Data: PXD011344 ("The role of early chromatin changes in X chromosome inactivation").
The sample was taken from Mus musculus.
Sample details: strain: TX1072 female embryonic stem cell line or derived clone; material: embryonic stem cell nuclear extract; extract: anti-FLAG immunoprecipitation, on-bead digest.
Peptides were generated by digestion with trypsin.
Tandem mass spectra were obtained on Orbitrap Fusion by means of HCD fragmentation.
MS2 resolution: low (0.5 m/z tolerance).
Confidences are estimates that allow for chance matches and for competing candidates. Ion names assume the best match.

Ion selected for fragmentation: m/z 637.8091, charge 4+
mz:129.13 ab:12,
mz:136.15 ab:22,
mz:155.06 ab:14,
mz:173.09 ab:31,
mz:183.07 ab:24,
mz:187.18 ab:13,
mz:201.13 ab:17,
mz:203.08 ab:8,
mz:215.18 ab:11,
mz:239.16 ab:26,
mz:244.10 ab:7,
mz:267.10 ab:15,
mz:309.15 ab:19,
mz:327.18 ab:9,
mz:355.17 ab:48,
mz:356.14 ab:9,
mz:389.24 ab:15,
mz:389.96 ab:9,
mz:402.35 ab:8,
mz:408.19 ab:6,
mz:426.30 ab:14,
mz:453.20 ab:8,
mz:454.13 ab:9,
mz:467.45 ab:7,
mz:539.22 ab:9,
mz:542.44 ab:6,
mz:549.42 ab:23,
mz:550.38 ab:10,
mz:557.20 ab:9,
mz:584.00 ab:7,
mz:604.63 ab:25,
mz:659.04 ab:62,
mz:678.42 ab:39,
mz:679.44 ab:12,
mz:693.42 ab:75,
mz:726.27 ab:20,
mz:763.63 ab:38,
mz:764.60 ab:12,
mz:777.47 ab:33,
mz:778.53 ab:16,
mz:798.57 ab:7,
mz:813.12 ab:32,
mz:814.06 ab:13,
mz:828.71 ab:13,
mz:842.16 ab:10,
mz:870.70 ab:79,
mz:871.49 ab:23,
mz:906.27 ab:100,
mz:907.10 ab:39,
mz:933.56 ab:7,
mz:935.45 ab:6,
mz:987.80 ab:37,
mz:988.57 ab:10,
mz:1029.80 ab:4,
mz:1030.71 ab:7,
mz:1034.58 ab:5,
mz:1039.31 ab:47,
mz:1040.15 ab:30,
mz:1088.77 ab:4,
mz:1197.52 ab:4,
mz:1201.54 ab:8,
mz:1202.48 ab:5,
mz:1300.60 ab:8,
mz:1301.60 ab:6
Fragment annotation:
- y3, 402.35
- y4, 549.42
- y5, 678.42
- y6, 777.47
- y6++, 389.24
- y8, 933.56
- y8++, 467.45
- y9, 1034.58
- y13++, 763.63
- y14++, 813.12
- y14+++, 542.44
- y15++, 870.70
- y16++, 906.27
- y17++, 987.80
- y17+++, 659.04
- y18++, 1039.31
- y18+++, 693.42
- y19++, 1088.77
- y19+++, 726.27
- b2, 201.13
- b4++, 187.18
- y1-H2O, 129.13
- b2-H2O, 183.07
- b4-H2O, 355.17
- b5-H2O, 454.13
- b6-H2O, 557.20
- a2, 173.09
- imm. Y, 136.15
- b4-H2O iso1, 356.14
- y4 iso1, 550.38
- y5 iso1, 679.44
- y6 iso1, 778.53
Candidate peptides:
* EAGDVCYADVYRDGTGVVEFVRK (high)
PTMs: none; Chemical formula: C111H170N30O37S; Error: +0.4 ppm; Cleavages seen: 14 of 22; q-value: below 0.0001; Protein match: Serine/arginine-rich splicing factor 1 (Srsf1, Q6PDM2); Protein positions: 143-165; Residues the ladder does not order: E1-A2, G3-D4, Y11-G14, G16-V17, V21-K23